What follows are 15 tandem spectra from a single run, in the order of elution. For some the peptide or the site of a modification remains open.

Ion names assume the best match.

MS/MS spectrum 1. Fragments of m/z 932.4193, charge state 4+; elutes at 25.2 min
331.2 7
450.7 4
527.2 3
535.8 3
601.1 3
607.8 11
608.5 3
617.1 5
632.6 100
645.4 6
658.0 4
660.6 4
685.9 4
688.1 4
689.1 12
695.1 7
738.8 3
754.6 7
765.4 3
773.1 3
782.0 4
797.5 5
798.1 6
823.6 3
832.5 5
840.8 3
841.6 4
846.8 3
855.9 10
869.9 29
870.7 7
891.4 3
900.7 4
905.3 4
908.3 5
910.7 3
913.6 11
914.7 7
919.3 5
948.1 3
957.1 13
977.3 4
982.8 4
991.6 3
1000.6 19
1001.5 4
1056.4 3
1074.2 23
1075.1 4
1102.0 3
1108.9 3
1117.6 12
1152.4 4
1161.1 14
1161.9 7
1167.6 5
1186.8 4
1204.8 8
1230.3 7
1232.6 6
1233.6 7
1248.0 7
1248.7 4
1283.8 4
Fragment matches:
b1+: 331.2
y17-H2O+++: 632.6
y11++: 689.1
y15++: 869.9
y16++: 913.6
y17++: 957.1
y18++: 1000.6
y19++: 1074.2
y20++: 1117.6
y21++: 1161.1
y22++: 1204.8
b10+: 1232.6
Leading candidate: (+229.16)-TPPSSNSC(+57.02)TASSSSFSSSGSSMSSSQN(+0.98)QHGSSK(+229.16), probability 0.55; or (+229.16)-TPPSSNSC(+57.02)TASSSSFSSSGSSMSSSQNQ(+0.98)HGSSK(+229.16), probability 0.20; or (+229.16)-TPPSSNSC(+57.02)TASSSSFSSSGSSMSSSQ(+0.98)NQHGSSK(+229.16), probability 0.20
Too few site-determining ions to place the modification firmly.

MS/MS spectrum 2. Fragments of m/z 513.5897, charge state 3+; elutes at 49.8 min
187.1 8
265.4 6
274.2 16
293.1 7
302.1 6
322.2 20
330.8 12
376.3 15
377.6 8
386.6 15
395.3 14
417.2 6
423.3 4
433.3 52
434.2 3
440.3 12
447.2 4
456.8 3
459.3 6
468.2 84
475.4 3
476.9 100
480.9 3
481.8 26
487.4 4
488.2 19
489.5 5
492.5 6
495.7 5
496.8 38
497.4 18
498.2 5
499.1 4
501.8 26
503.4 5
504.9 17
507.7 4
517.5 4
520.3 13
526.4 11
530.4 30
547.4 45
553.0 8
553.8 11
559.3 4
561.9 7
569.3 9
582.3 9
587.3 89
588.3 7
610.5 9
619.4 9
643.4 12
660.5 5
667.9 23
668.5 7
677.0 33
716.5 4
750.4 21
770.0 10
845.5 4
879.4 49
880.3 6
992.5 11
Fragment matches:
b2+: 187.1
y3++ or a3+: 274.2
b3+: 302.1
y4++: 330.8
y1+: 376.3
y5++: 395.3
b4+: 417.2
y2+: 433.3
y2+ M+1: 434.2
b8++: 440.3
y6++: 476.9
b5+: 488.2
b9++: 496.8
y7++: 526.4
y3-NH3+: 530.4
y3+: 547.4
b10++: 553.8
y8++: 561.9
b6-H2O+: 569.3
b11++: 582.3
b6+: 587.3
b6+ M+1: 588.3
y9-H2O++: 610.5
y9++: 619.4
y4-NH3+: 643.4
y4+: 660.5
y10-H2O++: 667.9
y10++: 677.0
b7+: 750.4
b8+: 879.4
b8+ M+1: 880.3
b9+: 992.5
Leading candidate: DADDAVYELNGK(+229.16), probability 0.99

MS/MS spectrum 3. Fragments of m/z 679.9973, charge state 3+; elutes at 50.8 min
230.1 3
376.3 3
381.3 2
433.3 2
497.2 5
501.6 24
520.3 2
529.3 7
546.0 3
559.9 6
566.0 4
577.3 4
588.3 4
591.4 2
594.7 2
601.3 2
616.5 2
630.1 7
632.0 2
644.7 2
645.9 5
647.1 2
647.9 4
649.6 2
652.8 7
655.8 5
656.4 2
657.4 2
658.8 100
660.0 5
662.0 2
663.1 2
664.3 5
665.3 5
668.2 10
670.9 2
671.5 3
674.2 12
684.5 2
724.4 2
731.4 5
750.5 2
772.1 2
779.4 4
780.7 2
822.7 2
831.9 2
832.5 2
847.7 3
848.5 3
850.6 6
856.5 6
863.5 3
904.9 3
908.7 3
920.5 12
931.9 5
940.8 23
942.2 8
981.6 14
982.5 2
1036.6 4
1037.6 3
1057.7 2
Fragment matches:
y1+: 376.3
y7++: 529.3
b9++: 588.3
y8++: 594.7
y3+: 601.3
b10++: 645.9
y4-NH3+: 731.4
b5+: 779.4
b13++: 831.9
y13++: 847.7
b6+: 850.6
y5+: 863.5
y6+: 920.5
b7+: 981.6
b7+ M+1: 982.5
y7+: 1057.7
Leading candidate: (+229.16)-DFTVSAMHGDM(+15.99)D(-18.01)QK(+229.16), probability 0.85

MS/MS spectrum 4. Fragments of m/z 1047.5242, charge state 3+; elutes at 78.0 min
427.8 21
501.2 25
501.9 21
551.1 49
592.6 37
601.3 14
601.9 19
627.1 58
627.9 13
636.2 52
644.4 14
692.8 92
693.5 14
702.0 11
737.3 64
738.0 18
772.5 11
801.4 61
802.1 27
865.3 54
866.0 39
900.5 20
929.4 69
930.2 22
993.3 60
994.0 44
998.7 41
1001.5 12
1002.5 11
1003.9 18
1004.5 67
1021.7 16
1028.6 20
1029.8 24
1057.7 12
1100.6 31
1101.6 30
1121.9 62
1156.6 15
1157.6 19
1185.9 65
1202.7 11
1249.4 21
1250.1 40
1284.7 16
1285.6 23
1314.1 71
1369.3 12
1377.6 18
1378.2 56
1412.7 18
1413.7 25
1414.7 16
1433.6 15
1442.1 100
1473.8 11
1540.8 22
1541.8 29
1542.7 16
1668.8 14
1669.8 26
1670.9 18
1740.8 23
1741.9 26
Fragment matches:
b5++: 427.8
b6++: 501.2
b7++: 551.1
b8++: 601.3
y5+: 644.4
b11++: 737.3
y6+: 772.5
b12++: 801.4
b13++: 865.3
y7+: 900.5
b14++: 929.4
b15++: 993.3
b6+: 1001.5
y8+: 1028.6
b7+: 1100.6
y9+: 1156.6
b19++: 1249.4
y10+: 1284.7
b21++: 1377.6
y11+: 1412.7
y12+: 1540.8
y13+: 1668.8
Leading candidate: (+229.16)-TQHEEFVTSLAQQQQQQQQQQQQL, probability 0.99

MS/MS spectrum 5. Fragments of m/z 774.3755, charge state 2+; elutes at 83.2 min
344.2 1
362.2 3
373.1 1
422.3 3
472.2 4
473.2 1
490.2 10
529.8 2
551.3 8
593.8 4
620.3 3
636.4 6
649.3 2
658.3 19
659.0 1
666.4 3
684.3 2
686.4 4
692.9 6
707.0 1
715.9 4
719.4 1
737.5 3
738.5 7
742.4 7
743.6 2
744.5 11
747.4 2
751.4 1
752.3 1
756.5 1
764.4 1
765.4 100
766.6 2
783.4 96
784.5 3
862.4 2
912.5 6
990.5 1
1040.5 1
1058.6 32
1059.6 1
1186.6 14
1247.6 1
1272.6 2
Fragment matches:
y3+: 362.2
y4-H2O+: 472.2
y4+: 490.2
b4+: 636.4
y6+: 686.4
a5+: 737.5
y7+: 783.4
y7+ M+1: 784.5
b6+: 862.4
y8+: 912.5
b8+: 1058.6
b8+ M+1: 1059.6
b9+: 1186.6
Leading candidate: (+229.16)-ADGYEPPVQES(+27.99)V, probability 0.90

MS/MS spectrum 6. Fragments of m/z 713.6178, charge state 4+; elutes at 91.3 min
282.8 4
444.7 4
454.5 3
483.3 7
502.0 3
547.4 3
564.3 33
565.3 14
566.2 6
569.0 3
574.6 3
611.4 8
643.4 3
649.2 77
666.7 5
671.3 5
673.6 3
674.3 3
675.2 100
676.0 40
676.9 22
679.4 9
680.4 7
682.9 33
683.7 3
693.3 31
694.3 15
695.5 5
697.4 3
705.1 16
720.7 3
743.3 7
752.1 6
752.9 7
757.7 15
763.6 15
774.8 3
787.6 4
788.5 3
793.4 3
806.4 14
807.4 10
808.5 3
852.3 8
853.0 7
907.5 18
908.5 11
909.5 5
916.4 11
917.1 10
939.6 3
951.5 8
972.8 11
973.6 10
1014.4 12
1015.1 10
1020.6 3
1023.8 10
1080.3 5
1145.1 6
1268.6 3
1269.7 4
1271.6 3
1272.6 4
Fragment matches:
y4++: 282.8
y7++: 454.5
y4+: 564.3
y4+ M+1: 565.3
b7++ or y5-H2O+: 675.2
y5+: 693.3
y5+ M+1: 694.3
y12++: 752.1
y6+: 806.4
b10++: 852.3
y7+: 907.5
y7+ M+1: 908.5
b11++: 916.4
b12++: 972.8
y8+: 1020.6
b13++: 1023.8
b14++: 1080.3
Leading candidate: (+229.16)-MQQEN(+0.98)MK(+229.16)PQEQLTLEPYER, probability 0.50; or (+229.16)-MQ(+0.98)QENMK(+229.16)PQEQLTLEPYER, probability 0.15; or (+229.16)-MQQ(+0.98)ENMK(+229.16)PQEQLTLEPYER, probability 0.15; or (+229.16)-MQQENMK(+229.16)PQ(+0.98)EQLTLEPYER, probability 0.10
Too few site-determining ions to place the modification firmly.

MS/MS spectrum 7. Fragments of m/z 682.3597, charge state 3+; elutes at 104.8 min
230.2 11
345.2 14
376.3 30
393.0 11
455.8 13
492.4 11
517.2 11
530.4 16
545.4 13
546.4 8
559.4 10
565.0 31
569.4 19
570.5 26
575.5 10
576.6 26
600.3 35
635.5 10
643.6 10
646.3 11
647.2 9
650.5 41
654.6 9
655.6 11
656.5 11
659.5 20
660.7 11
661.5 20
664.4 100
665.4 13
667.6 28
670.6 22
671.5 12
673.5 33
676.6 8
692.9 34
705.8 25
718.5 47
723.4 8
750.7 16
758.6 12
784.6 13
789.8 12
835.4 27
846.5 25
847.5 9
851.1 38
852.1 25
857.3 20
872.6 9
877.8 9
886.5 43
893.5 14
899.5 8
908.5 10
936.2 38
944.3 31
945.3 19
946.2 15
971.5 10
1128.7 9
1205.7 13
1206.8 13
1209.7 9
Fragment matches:
y3+: 345.2
y10++: 517.2
y5+: 530.4
y11++: 545.4
b10++: 565.0
b4+: 570.5
b11++: 600.3
b12-H2O++ or a5+: 655.6
y6+: 661.5
b12++: 664.4
precursor-H2O+++: 676.6
b13++: 692.9
y7+: 718.5
b14++: 758.6
b6+: 784.6
y8+: 846.5
y8+ M+1: 847.5
b16++: 851.1
b17++: 886.5
b7+: 899.5
b18++: 936.2
b10+: 1128.7
Leading candidate: (+229.16)-AIGVLTS(+27.99)GGDAQGMNAAVR, probability 0.80

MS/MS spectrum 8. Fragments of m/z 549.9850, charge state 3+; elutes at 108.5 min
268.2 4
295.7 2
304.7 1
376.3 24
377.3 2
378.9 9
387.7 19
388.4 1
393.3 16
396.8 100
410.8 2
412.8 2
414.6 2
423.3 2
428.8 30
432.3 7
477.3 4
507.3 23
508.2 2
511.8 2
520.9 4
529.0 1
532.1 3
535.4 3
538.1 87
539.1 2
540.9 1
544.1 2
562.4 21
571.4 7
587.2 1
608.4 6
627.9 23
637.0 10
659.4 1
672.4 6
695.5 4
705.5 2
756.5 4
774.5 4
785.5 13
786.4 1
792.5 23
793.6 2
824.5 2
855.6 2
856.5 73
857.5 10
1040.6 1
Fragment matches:
y1+: 376.3
y1+ M+1: 377.3
y5-H2O++: 387.7
b5++: 393.3
y5++: 396.8
b6++: 428.8
y6++: 432.3
b7++: 477.3
y2+: 507.3
y2+ M+1: 508.2
b8-H2O++: 511.8
b8++: 520.9
b9-H2O++: 562.4
b9++: 571.4
y3+: 608.4
b10-H2O++: 627.9
b4+: 672.4
y4+: 695.5
y5-H2O+: 774.5
b5+: 785.5
b5+ M+1: 786.4
y5+: 792.5
y5+ M+1: 793.6
b6+: 856.5
b6+ M+1: 857.5
b8+: 1040.6
Leading candidate: (+229.16)-EIT(+27.99)ALAPSTMK(+229.16), probability 0.85

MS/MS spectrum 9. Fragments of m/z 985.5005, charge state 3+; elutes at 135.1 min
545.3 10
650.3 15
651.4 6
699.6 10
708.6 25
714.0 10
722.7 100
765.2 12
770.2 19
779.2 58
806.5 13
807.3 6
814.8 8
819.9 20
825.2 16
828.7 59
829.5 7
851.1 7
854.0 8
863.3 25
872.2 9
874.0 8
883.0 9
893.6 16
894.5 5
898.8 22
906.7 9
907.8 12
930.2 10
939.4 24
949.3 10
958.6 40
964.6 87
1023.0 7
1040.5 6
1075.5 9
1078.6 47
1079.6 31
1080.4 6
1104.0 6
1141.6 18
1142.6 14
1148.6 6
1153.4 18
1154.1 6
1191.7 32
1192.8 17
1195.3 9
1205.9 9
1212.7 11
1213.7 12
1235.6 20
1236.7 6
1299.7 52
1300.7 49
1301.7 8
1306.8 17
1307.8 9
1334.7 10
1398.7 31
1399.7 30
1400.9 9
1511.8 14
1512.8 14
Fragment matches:
b3+: 545.3
y5+ or y12++: 650.3
b11++: 722.7
b12-H2O++: 770.2
b12++: 779.2
y7+: 806.5
y7+ M+1: 807.3
y15++: 825.2
b13++: 828.7
b14++: 872.2
y8+: 893.6
y8+ M+1: 894.5
b6+: 906.7
b15++: 907.8
y17-H2O++: 930.2
y17++: 939.4
b16-H2O++: 949.3
y9+: 1040.5
b18++: 1075.5
b8+: 1078.6
b8+ M+1: 1079.6
b19++: 1104.0
y10+: 1141.6
y10+ M+1: 1142.6
b20++: 1153.4
b9+: 1191.7
b9+ M+1: 1192.8
y22++: 1205.9
y11+: 1212.7
y12+: 1299.7
y12+ M+1: 1300.7
y24++ or b10+: 1306.8
y13+: 1398.7
y13+ M+1: 1399.7
y14+: 1511.8
y14+ M+1: 1512.8
Leading candidate: (+229.16)-LTTPTYGDLN(+0.98)HLVSATM(+15.99)SGVTTC(+57.02)LR, probability 0.90

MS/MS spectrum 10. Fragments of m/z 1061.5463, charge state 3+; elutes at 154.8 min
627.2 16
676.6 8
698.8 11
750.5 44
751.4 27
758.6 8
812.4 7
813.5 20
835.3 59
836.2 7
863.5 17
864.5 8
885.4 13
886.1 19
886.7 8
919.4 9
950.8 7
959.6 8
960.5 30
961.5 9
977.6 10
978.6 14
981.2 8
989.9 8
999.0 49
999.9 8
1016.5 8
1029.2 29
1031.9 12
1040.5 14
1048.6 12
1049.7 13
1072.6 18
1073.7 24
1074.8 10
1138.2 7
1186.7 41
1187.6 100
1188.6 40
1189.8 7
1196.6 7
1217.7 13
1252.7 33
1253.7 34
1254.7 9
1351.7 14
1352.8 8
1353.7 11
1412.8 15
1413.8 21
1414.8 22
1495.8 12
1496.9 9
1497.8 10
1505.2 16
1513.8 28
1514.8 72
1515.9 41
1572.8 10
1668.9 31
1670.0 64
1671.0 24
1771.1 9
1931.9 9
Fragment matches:
y6+: 750.5
y6+ M+1: 751.4
y13++: 758.6
b5+: 812.4
y15++: 835.3
y7+: 863.5
y7+ M+1: 864.5
y16++: 886.1
y17++: 950.8
b6+: 959.6
y8-H2O+: 960.5
y8-H2O+ M+1: 961.5
y8+: 978.6
y18++: 999.0
y9+: 1049.7
b7+: 1072.6
b8+: 1186.7
y10+: 1196.6
y11+: 1253.7
y11+ M+1: 1254.7
y12+: 1352.8
b10+: 1412.8
b11-H2O+ or b25-H2O++: 1495.8
b25++: 1505.2
b11+: 1513.8
y14+: 1572.8
y15+: 1670.0
y15+ M+1: 1671.0
y16+: 1771.1
Leading candidate: (+229.16)-QQPTQFINPETPGYVGFAN(+0.98)LPNQVHR, probability 0.60; or (+229.16)-QQPTQFINPETPGYVGFANLPN(+0.98)QVHR, probability 0.20; or (+229.16)-QQPTQFINPETPGYVGFANLPNQ(+0.98)VHR, probability 0.10
Too few site-determining ions to place the modification firmly.

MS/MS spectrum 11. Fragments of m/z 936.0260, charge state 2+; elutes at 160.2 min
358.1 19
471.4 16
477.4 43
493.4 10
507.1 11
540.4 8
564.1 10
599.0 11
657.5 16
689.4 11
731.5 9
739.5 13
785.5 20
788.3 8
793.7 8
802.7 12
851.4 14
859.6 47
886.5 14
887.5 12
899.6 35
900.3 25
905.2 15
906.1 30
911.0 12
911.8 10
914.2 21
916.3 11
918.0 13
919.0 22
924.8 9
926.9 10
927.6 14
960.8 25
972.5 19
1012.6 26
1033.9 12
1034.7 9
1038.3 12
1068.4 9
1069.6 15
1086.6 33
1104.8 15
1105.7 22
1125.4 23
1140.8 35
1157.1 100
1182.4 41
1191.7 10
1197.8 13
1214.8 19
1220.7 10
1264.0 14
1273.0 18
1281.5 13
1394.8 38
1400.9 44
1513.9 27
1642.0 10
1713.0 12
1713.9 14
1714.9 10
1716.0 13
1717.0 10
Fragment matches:
b2+: 471.4
y2+: 477.4
b3+: 657.5
y4+: 689.4
b4+: 785.5
y5+: 802.7
y6+: 859.6
b5+: 899.6
y7+: 972.5
b6+: 1012.6
b7+ or y8-NH3+: 1069.6
y8+: 1086.6
y9+: 1214.8
b10+: 1394.8
y10+: 1400.9
y11+: 1513.9
Leading candidate: (+229.16)-QIWQNLGLD(-18.01)DTK(+229.16), probability 0.45; or (+229.16)-QIWQNLGLDD(-18.01)TK(+229.16), probability 0.45
Too few site-determining ions to place the modification firmly.

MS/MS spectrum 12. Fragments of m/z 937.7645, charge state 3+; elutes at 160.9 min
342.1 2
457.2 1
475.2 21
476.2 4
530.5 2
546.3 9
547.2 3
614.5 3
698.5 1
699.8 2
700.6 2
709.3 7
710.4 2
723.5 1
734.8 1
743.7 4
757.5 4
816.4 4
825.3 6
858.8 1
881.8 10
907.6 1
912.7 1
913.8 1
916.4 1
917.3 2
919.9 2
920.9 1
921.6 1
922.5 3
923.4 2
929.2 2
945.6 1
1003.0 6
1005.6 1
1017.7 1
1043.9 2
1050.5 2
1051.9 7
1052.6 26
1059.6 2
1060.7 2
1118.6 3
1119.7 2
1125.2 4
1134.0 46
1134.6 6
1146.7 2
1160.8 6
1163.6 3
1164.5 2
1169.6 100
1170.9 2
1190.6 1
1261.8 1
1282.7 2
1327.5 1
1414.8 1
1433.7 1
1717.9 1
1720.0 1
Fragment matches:
y4+: 475.2
y4+ M+1: 476.2
y5+: 546.3
y5+ M+1: 547.2
b9++: 614.5
b11++: 699.8
y6+: 709.3
y6+ M+1: 710.4
b12++: 743.7
b13++: 825.3
b14++: 881.8
y8+: 922.5
y8+ M+1: 923.4
y9+: 1050.5
b7+: 1059.6
b18++: 1134.0
y10+: 1163.6
y10+ M+1: 1164.5
Leading candidate: (+229.16)-AHFIMDDPAGNSYLQNVYAPEDD, probability 0.99

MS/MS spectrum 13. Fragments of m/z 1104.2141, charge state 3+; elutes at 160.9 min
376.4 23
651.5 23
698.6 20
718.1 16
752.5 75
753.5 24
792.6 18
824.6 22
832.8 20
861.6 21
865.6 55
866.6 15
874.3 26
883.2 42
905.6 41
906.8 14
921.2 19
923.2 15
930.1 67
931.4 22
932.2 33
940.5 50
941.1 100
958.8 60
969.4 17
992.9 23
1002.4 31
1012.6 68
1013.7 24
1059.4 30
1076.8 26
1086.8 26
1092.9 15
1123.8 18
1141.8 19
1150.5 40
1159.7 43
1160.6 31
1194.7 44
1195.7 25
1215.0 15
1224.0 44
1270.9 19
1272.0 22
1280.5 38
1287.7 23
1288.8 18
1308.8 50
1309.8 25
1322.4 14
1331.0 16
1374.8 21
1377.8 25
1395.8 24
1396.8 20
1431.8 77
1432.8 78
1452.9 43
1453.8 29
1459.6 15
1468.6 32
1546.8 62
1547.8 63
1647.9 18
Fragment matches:
y1+: 376.4
y3+: 651.5
b12++: 698.6
b13-H2O++: 718.1
y4+: 752.5
y4+ M+1: 753.5
b6+: 792.6
y12++: 824.6
b15++: 832.8
y5+: 865.6
y5+ M+1: 866.6
b16-H2O++: 874.3
b16++: 883.2
b7+: 905.6
y14-H2O++: 921.2
y14++: 930.1
b17-H2O++: 931.4
b17++: 940.5
y15++: 958.8
b18++: 969.4
y16++: 1002.4
y6+: 1012.6
y6+ M+1: 1013.7
y17++: 1059.4
b20++: 1076.8
b9+: 1123.8
b21++: 1150.5
y7+: 1159.7
y7+ M+1: 1160.6
b10+: 1194.7
b10+ M+1: 1195.7
b22++: 1224.0
b23++: 1280.5
y8+: 1287.7
y8+ M+1: 1288.8
b11+: 1308.8
b11+ M+1: 1309.8
b24++: 1331.0
y9+: 1374.8
b12-H2O+: 1377.8
b12+: 1395.8
b12+ M+1: 1396.8
y10+: 1431.8
y10+ M+1: 1432.8
b13+: 1452.9
b13+ M+1: 1453.8
b26++: 1468.6
y11+: 1546.8
y11+ M+1: 1547.8
y12+: 1647.9
Leading candidate: (+229.16)-HTGPGLLSMANSGPNTN(+0.98)GSQFFLTC(+57.02)DK(+229.16), probability 0.95

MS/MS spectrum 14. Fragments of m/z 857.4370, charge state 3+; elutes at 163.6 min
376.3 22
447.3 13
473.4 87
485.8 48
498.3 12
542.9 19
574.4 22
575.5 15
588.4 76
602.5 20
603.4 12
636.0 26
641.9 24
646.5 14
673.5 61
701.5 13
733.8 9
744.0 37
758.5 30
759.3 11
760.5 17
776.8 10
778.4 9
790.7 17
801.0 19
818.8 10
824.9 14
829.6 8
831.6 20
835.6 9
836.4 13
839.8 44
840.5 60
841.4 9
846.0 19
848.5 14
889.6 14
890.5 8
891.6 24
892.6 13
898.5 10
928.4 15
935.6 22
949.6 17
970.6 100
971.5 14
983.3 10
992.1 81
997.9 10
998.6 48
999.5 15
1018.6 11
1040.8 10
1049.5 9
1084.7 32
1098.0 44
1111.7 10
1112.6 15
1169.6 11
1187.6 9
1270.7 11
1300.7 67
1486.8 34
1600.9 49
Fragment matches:
y1+: 376.3
y2+: 473.4
y7++: 485.8
y8++: 542.9
b3+: 574.4
y3+: 588.4
y9++: 636.0
b11-H2O++: 641.9
b4+: 673.5
y4+: 701.5
b12++: 744.0
y5+: 758.5
y5+ M+1: 759.3
b13++: 801.0
b14-H2O++: 840.5
b16++: 935.6
y16++: 949.6
y7+: 970.6
y7+ M+1: 971.5
b17++: 992.1
b18++: 1049.5
y8+: 1084.7
b19++: 1098.0
b10-H2O+: 1169.6
b10+: 1187.6
y9+: 1270.7
b11+: 1300.7
b12+: 1486.8
b13+: 1600.9
Leading candidate: (+229.16)-C(+57.02)IAVGE(-18.01)SDGSIWNPDGIDPK(+229.16), probability 0.50; or (+229.16)-C(+57.02)IAVGES(-18.01)DGSIWNPDGIDPK(+229.16), probability 0.15; or (+229.16)-C(+57.02)IAVGESD(-18.01)GSIWNPDGIDPK(+229.16), probability 0.15; or (+229.16)-C(+57.02)IAVGESDGS(-18.01)IWNPDGIDPK(+229.16), probability 0.05
Too few site-determining ions to place the modification firmly.

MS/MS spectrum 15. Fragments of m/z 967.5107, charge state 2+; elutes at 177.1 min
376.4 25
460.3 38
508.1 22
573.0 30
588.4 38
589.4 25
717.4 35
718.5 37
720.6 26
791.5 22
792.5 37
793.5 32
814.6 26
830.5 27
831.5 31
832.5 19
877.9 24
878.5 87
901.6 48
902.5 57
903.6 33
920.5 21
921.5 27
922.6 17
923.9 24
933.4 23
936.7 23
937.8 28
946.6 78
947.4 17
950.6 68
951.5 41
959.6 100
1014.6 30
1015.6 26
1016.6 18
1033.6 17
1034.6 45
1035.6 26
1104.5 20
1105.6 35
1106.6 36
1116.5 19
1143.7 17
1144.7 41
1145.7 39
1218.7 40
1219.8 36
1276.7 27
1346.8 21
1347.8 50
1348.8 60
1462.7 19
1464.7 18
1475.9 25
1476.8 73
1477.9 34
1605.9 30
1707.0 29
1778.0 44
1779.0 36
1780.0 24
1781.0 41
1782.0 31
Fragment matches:
y4+: 460.3
b3+: 588.4
b4+: 717.4
y7+: 791.5
b5+: 830.5
b6+: 901.6
y8+: 920.5
b7+: 1014.6
y9+: 1033.6
y10+: 1104.5
b8+: 1143.7
y12+: 1346.8
y13+: 1475.9
Leading candidate: (+229.16)-TQEQ(+0.98)LALEMAELTAR, probability 0.98

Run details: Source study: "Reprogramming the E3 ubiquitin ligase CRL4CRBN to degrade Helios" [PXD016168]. Sample species: Homo sapiens. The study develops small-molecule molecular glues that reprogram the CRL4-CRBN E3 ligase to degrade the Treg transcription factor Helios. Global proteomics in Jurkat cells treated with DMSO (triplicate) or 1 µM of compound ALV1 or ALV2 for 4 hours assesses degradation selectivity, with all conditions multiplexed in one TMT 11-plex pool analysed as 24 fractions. Sample conditions: run type: fraction series; strain: Jurkat; material: cells; health: T-cell acute lymphoblastic leukemia cell line; time: 4 hours; tmt channels: vehicle (DMSO) x3, ALV1 1 µM, ALV2 1 µM; fraction: 11. Digested with trypsin. Instrument: Orbitrap Fusion Lumos; fragmentation: CID. Fragment masses are of low resolution, good to about 0.5 m/z.